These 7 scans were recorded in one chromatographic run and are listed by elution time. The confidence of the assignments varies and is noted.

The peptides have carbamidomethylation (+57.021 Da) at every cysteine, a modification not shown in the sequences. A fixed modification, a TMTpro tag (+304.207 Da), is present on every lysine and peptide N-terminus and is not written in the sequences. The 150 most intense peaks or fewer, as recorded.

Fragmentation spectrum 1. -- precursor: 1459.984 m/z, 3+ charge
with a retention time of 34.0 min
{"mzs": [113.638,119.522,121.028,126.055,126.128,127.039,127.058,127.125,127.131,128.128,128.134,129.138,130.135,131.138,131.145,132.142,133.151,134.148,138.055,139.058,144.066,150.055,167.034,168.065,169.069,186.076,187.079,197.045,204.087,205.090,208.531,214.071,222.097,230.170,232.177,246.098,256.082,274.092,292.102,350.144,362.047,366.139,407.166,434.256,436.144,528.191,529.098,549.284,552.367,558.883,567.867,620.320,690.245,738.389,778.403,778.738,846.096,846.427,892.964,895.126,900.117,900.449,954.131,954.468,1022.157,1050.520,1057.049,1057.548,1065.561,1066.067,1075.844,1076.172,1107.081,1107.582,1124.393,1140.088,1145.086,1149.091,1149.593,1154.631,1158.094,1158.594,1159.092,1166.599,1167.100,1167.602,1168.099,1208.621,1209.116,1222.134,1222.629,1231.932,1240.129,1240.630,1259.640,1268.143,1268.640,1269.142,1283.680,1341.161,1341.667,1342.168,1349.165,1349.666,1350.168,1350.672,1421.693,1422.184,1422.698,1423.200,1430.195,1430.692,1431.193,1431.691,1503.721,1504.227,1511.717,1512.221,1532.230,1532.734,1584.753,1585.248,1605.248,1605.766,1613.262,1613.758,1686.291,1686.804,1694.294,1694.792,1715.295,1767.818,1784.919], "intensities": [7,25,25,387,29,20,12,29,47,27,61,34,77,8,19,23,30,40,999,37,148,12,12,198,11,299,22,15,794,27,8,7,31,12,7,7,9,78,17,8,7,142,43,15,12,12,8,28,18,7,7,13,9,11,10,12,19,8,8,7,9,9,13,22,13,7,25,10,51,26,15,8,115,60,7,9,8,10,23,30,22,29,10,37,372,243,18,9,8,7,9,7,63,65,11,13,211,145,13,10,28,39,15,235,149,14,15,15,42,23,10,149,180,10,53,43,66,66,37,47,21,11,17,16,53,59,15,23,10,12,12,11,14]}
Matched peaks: 552.37 = y2; 1154.63 = y7; 1283.68 = y8; 434.26 = b1; 549.28 = b2; 620.32 = b3; 138.06 = HexNAc fragment; 144.07 = HexNAc fragment; 168.07 = HexNAc-2H2O; 186.08 = HexNAc-H2O; 204.09 = HexNAc; 274.09 = NeuAc-H2O; 292.10 = NeuAc; 366.14 = HexHexNAc; 528.19 = Hex2HexNAc; 846.10 = Y2^3; 954.13 = Y4^3; 1065.56 = Y0^2; 1167.10 = Y1^2; 1240.13 = Y1+Fuc^2; 1268.64 = Y2^2; 1341.67 = Y2+Fuc^2; 1349.67 = Y3^2; 1430.69 = Y4^2; 1511.72 = Y5^2; 126.13 = reporter; 127.13 = reporter; 127.13 = reporter; 128.13 = reporter; 128.13 = reporter; 129.14 = reporter; 130.14 = reporter; 131.14 = reporter; 131.15 = reporter; 132.14 = reporter; 133.15 = reporter; 134.15 = reporter; 139.06 = HexNAc fragment M+1; 169.07 = HexNAc-2H2O M+1; 187.08 = HexNAc-H2O M+1; 205.09 = HexNAc M+1; 846.43 = Y2^3 M+1; 954.47 = Y4^3 M+1; 1066.07 = Y0^2 M+1; 1167.60 = Y1^2 M+1; 1168.10 = Y1^2 M+2; 1240.63 = Y1+Fuc^2 M+1; 1269.14 = Y2^2 M+1; 1342.17 = Y2+Fuc^2 M+1; 1350.17 = Y3^2 M+1; 1350.67 = Y3^2 M+2; 1431.19 = Y4^2 M+1; 1431.69 = Y4^2 M+2; 1512.22 = Y5^2 M+1
Best hit: EDALNETRESETK plus an N-glycan near 2247 Da; its composition is open, taking the precursor as the M+1 isotope peak
Confidence: 90%

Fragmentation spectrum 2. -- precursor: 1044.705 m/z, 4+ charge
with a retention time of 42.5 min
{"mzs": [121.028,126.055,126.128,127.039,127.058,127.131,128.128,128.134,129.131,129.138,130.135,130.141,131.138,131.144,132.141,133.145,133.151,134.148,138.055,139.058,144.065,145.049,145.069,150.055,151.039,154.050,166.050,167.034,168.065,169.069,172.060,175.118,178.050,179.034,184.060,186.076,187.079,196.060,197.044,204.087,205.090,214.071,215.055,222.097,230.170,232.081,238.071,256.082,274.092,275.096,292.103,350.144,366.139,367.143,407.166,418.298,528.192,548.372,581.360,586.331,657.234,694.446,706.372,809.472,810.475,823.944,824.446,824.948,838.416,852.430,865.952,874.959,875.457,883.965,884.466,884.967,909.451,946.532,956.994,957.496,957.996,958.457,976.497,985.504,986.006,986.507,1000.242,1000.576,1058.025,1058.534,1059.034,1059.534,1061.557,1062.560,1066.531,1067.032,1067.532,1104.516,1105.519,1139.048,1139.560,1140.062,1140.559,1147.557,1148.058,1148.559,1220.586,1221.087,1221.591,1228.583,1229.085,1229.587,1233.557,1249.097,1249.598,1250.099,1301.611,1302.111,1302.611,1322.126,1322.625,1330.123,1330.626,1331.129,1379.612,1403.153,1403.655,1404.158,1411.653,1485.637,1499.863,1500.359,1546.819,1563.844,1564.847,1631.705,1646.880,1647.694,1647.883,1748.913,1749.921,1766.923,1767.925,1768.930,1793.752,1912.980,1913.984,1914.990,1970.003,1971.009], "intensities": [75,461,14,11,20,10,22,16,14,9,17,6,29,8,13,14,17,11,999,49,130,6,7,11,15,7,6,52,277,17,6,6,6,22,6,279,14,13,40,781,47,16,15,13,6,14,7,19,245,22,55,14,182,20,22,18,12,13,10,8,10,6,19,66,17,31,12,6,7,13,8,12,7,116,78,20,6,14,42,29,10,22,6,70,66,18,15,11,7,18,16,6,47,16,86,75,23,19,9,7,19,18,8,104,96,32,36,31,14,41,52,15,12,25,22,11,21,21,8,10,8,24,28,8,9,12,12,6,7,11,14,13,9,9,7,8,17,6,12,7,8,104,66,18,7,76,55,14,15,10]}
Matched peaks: -
Best hit: no reliable match

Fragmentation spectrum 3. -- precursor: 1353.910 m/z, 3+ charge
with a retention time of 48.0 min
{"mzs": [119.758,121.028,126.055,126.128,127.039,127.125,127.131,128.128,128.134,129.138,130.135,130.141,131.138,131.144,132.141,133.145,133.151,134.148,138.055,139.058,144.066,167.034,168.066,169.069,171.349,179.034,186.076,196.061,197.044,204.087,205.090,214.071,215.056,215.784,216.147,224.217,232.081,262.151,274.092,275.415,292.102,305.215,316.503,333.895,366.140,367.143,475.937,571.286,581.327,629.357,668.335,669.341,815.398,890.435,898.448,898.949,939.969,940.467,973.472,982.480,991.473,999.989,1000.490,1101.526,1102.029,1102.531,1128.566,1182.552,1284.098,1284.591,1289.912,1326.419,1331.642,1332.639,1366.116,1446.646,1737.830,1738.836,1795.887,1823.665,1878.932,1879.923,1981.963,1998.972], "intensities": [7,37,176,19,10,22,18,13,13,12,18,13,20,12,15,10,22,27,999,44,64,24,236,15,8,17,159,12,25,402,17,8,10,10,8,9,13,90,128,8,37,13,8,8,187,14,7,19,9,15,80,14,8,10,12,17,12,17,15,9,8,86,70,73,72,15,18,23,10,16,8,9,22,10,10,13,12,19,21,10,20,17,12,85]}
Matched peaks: 262.15 = y2; 571.29 = y5; 668.34 = y6; 973.47 = y9; 1101.53 = y10; 1128.57 = b7; 138.06 = HexNAc fragment; 144.07 = HexNAc fragment; 168.07 = HexNAc-2H2O; 186.08 = HexNAc-H2O; 204.09 = HexNAc; 366.14 = HexHexNAc; 898.45 = Y0^2; 999.99 = Y1^2; 1182.55 = Y3^2; 1795.89 = Y0; 1998.97 = Y1; 305.22 = intact tag; 126.13 = reporter; 127.13 = reporter; 127.13 = reporter; 128.13 = reporter; 128.13 = reporter; 129.14 = reporter; 130.14 = reporter; 130.14 = reporter; 131.14 = reporter; 131.14 = reporter; 132.14 = reporter; 133.15 = reporter; 133.15 = reporter; 134.15 = reporter; 139.06 = HexNAc fragment M+1; 169.07 = HexNAc-2H2O M+1; 205.09 = HexNAc M+1; 367.14 = HexHexNAc M+1; 669.34 = y6 M+1; 898.95 = Y0^2 M+1; 1000.49 = Y1^2 M+1; 1102.53 = y10 M+1
Best hit: FENQTGFPPPDSR plus an N-glycan near 2264 Da; its composition is open
Confidence: 90%

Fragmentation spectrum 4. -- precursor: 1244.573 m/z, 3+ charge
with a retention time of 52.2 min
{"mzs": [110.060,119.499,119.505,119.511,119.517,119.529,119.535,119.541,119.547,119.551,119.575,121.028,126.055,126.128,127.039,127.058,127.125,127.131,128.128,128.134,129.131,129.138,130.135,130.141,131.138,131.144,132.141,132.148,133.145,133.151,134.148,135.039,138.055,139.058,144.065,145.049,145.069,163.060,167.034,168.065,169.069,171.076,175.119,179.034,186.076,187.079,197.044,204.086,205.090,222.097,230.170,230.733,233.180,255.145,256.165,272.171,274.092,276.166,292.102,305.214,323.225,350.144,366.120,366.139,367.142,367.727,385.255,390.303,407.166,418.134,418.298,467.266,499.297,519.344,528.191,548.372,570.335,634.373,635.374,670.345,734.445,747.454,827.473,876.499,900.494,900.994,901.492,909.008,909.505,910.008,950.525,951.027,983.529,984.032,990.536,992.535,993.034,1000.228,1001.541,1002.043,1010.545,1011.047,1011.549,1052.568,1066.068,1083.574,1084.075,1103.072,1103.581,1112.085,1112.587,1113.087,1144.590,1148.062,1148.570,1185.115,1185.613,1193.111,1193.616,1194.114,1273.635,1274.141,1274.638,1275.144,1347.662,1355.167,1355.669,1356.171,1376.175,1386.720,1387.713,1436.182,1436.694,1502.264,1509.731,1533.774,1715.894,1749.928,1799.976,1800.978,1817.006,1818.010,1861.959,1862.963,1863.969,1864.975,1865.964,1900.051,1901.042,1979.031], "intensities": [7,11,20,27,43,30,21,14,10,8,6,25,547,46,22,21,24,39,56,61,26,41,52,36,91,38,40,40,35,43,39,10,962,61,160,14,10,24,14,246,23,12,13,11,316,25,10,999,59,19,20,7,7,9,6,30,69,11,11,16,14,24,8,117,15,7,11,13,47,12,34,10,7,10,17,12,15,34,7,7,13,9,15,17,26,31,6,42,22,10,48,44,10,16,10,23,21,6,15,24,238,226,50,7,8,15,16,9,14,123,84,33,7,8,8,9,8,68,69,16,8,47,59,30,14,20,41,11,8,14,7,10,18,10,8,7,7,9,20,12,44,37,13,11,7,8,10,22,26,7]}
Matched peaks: 175.12 = y1; 272.17 = y2; 385.26 = y3; 570.34 = y5; 827.47 = y8; 418.30 = b1; 634.37 = b3; 876.50 = b5; 990.54 = b6; 390.30 = a1; 138.06 = HexNAc fragment; 144.07 = HexNAc fragment; 168.07 = HexNAc-2H2O; 186.08 = HexNAc-H2O; 204.09 = HexNAc; 366.14 = HexHexNAc; 528.19 = Hex2HexNAc; 909.01 = Y0^2; 1010.55 = Y1^2; 1083.57 = Y1+Fuc^2; 1112.09 = Y2^2; 1193.11 = Y3^2; 1274.14 = Y4^2; 1355.17 = Y5^2; 1817.01 = Y0; 305.21 = intact tag; 126.13 = reporter; 127.13 = reporter; 127.13 = reporter; 128.13 = reporter; 128.13 = reporter; 129.13 = reporter; 129.14 = reporter; 130.14 = reporter; 130.14 = reporter; 131.14 = reporter; 131.14 = reporter; 132.14 = reporter; 132.15 = reporter; 133.15 = reporter; 133.15 = reporter; 134.15 = reporter; 139.06 = HexNAc fragment M+1; 145.07 = HexNAc fragment M+1; 169.07 = HexNAc-2H2O M+1; 187.08 = HexNAc-H2O M+1; 205.09 = HexNAc M+1; 367.14 = HexHexNAc M+1; 635.37 = b3 M+1; 909.51 = Y0^2 M+1; 910.01 = Y0^2 M+2; 1011.05 = Y1^2 M+1; 1011.55 = Y1^2 M+2; 1084.08 = Y1+Fuc^2 M+1; 1112.59 = Y2^2 M+1; 1113.09 = Y2^2 M+2; 1193.62 = Y3^2 M+1; 1194.11 = Y3^2 M+2; 1274.64 = Y4^2 M+1; 1275.14 = Y4^2 M+2; 1355.67 = Y5^2 M+1; 1356.17 = Y5^2 M+2; 1818.01 = Y0 M+1
Best hit: ITDIENGSLANIPR with an N-glycan of about 1915 Da, composition not settled
Confidence: 90%

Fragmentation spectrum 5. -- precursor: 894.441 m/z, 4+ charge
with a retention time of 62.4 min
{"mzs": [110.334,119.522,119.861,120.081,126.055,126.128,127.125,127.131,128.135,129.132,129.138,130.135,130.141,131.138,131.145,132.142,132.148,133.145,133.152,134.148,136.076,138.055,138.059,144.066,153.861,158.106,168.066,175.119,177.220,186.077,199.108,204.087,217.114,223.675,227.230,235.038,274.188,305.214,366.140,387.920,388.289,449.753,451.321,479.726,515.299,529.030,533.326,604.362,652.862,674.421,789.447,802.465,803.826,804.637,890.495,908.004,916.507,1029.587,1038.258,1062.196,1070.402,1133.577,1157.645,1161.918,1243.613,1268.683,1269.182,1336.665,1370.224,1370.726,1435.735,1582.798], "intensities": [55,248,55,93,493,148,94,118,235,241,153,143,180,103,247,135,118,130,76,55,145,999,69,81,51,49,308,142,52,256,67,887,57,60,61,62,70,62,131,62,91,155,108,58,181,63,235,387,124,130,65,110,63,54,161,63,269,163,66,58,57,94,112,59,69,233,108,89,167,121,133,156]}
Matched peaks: 175.12 = y1; 274.19 = y2; 674.42 = y6; 789.45 = y7; 890.50 = y8; 1133.58 = y10; 533.33 = b2; 604.36 = b3; 802.47 = b5; 916.51 = b6; 1029.59 = b7; 1157.65 = b8; 138.06 = HexNAc fragment; 144.07 = HexNAc fragment; 168.07 = HexNAc-2H2O; 186.08 = HexNAc-H2O; 204.09 = HexNAc; 366.14 = HexHexNAc; 1268.68 = Y0^2; 1370.22 = Y1^2; 199.11 = int(PT); 120.08 = F immonium; 305.21 = intact tag; 126.13 = reporter; 127.13 = reporter; 127.13 = reporter; 128.14 = reporter; 129.13 = reporter; 129.14 = reporter; 130.14 = reporter; 130.14 = reporter; 131.14 = reporter; 131.15 = reporter; 132.14 = reporter; 132.15 = reporter; 133.15 = reporter; 133.15 = reporter; 134.15 = reporter; 1269.18 = Y0^2 M+1; 1370.73 = Y1^2 M+1
Best hit: LDAPTNLQFVNETDSTVLVR with an N-glycan of about 1038 Da, composition not settled
Confidence: 90%

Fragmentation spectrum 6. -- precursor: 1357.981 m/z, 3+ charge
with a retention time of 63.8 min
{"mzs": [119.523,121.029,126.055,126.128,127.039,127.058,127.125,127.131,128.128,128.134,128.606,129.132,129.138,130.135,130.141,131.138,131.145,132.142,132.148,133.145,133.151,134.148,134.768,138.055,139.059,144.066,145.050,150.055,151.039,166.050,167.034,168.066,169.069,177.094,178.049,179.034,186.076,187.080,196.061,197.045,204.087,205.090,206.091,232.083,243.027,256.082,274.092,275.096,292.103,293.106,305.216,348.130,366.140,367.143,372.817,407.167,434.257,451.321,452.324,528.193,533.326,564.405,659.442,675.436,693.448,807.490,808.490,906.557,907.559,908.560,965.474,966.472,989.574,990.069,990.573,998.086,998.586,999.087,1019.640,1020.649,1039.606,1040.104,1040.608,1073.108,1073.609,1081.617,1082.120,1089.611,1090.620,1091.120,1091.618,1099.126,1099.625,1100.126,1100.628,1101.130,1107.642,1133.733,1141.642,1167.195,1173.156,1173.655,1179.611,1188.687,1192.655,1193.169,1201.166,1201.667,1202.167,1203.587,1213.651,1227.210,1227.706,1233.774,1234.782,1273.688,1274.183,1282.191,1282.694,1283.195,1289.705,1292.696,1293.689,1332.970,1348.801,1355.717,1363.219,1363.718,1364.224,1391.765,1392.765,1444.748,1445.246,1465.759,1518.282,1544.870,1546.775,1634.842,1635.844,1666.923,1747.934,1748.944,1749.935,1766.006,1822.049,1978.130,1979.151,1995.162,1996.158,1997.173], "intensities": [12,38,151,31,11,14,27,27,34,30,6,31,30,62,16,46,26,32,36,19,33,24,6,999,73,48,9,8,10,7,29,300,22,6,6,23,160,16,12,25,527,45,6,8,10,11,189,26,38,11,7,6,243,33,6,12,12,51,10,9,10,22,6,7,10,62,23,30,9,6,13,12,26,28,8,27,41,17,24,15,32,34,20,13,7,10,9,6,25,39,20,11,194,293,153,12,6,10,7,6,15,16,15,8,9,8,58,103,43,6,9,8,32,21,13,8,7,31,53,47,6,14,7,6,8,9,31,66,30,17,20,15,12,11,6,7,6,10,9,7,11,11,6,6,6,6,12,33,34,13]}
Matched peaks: 451.32 = y1; 564.41 = y2; 807.49 = y4; 906.56 = y5; 1019.64 = y6; 1233.77 = y8; 434.26 = b1; 533.33 = b2; 675.44 = y3-18; 138.06 = HexNAc fragment; 144.07 = HexNAc fragment; 168.07 = HexNAc-2H2O; 186.08 = HexNAc-H2O; 204.09 = HexNAc; 366.14 = HexHexNAc; 998.09 = Y0^2; 1099.63 = Y1^2; 1201.17 = Y2^2; 1282.19 = Y3^2; 1363.22 = Y4^2; 1995.16 = Y0; 305.22 = intact tag; 126.13 = reporter; 127.13 = reporter; 127.13 = reporter; 128.13 = reporter; 128.13 = reporter; 129.13 = reporter; 129.14 = reporter; 130.14 = reporter; 130.14 = reporter; 131.14 = reporter; 131.15 = reporter; 132.14 = reporter; 132.15 = reporter; 133.15 = reporter; 133.15 = reporter; 134.15 = reporter; 139.06 = HexNAc fragment M+1; 169.07 = HexNAc-2H2O M+1; 187.08 = HexNAc-H2O M+1; 205.09 = HexNAc M+1; 367.14 = HexHexNAc M+1; 452.32 = y1 M+1; 808.49 = y4 M+1; 907.56 = y5 M+1; 908.56 = y5 M+2; 998.59 = Y0^2 M+1; 999.09 = Y0^2 M+2; 1020.65 = y6 M+1; 1100.13 = Y1^2 M+1; 1100.63 = Y1^2 M+2; 1101.13 = Y1^2 M+3; 1201.67 = Y2^2 M+1; 1202.17 = Y2^2 M+2; 1234.78 = y8 M+1; 1282.69 = Y3^2 M+1; 1283.20 = Y3^2 M+2; 1363.72 = Y4^2 M+1; 1364.22 = Y4^2 M+2; 1996.16 = Y0 M+1; 1997.17 = Y0 M+2
Best hit: EVNDTLLVNELK plus an N-glycan near 2077 Da; its composition is open
Confidence: 90%

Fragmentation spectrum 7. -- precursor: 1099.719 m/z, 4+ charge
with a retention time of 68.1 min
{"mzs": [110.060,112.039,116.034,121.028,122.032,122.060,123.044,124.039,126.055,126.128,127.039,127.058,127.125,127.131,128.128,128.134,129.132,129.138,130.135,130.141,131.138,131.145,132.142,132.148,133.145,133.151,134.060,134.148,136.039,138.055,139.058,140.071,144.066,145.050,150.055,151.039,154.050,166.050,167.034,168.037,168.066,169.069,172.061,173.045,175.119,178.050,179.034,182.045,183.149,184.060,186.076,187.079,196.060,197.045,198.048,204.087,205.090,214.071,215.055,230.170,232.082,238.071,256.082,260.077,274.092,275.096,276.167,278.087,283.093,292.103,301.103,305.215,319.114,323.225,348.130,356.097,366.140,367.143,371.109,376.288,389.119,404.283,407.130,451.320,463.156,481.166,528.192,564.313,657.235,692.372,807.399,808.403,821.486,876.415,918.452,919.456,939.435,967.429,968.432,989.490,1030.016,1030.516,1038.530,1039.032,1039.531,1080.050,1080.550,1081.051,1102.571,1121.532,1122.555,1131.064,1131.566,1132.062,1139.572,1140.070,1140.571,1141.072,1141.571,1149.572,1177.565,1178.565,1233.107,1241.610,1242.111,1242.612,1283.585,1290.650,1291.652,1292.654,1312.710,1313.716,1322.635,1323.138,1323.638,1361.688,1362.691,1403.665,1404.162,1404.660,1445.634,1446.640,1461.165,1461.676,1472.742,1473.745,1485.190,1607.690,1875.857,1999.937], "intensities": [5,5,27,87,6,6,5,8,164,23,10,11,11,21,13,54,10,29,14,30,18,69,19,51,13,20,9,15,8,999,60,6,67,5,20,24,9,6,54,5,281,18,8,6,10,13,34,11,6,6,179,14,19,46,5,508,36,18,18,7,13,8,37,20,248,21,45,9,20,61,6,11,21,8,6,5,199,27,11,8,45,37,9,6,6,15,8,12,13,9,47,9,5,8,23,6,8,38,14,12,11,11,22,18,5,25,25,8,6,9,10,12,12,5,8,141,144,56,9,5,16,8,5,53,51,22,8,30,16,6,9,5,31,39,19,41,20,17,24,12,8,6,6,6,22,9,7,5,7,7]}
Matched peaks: 175.12 = y1; 276.17 = y2; 404.28 = b1; 564.31 = b2; 807.40 = b4; 967.43 = b5; 1177.57 = b7; 1290.65 = b8; 1361.69 = b9; 939.44 = a5; 1149.57 = a7; 138.06 = HexNAc fragment; 144.07 = HexNAc fragment; 168.07 = HexNAc-2H2O; 186.08 = HexNAc-H2O; 204.09 = HexNAc; 274.09 = NeuAc-H2O; 292.10 = NeuAc; 366.14 = HexHexNAc; 657.24 = HexHexNAcNeuAc; 1038.53 = Y0^2; 1140.07 = Y1^2; 1241.61 = Y2^2; 1322.64 = Y3^2; 1403.67 = Y4^2; 305.22 = intact tag; 126.13 = reporter; 127.13 = reporter; 127.13 = reporter; 128.13 = reporter; 128.13 = reporter; 129.13 = reporter; 129.14 = reporter; 130.14 = reporter; 130.14 = reporter; 131.14 = reporter; 131.15 = reporter; 132.14 = reporter; 132.15 = reporter; 133.15 = reporter; 133.15 = reporter; 134.15 = reporter; 139.06 = HexNAc fragment M+1; 169.07 = HexNAc-2H2O M+1; 187.08 = HexNAc-H2O M+1; 205.09 = HexNAc M+1; 275.10 = NeuAc-H2O M+1; 367.14 = HexHexNAc M+1; 808.40 = b4 M+1; 968.43 = b5 M+1; 1039.03 = Y0^2 M+1; 1039.53 = Y0^2 M+2; 1140.57 = Y1^2 M+1; 1141.07 = Y1^2 M+2; 1141.57 = Y1^2 M+3; 1178.57 = b7 M+1; 1242.11 = Y2^2 M+1; 1242.61 = Y2^2 M+2; 1291.65 = b8 M+1; 1292.65 = b8 M+2; 1323.14 = Y3^2 M+1; 1323.64 = Y3^2 M+2; 1362.69 = b9 M+1; 1404.16 = Y4^2 M+1; 1404.66 = Y4^2 M+2
Best hit: VCQDCPLLAPLN[Glycan:HexNAc2Hex10NeuAc1]DTR via the M+2 peak
Confidence: 90%
Modified residues: an N-glycan of composition HexNAc2Hex10NeuAc1 on N12

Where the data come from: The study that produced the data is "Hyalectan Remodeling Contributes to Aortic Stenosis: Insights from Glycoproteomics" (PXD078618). Organism of origin: Homo sapiens. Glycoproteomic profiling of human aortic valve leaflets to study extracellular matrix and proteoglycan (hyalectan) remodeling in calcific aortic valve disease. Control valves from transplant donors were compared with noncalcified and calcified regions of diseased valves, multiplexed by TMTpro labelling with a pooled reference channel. Conditions of this sample: material: aortic valve leaflet; extract: guanidine HCl extract, glycopeptide enriched (HILIC-Z); multiplexed groups: control valve, noncalcified and calcified regions of diseased valve, pooled reference. Digestion of the proteins employed trypsin. The mass spectrometer used was Orbitrap Ascend, with HCD as the fragmentation method.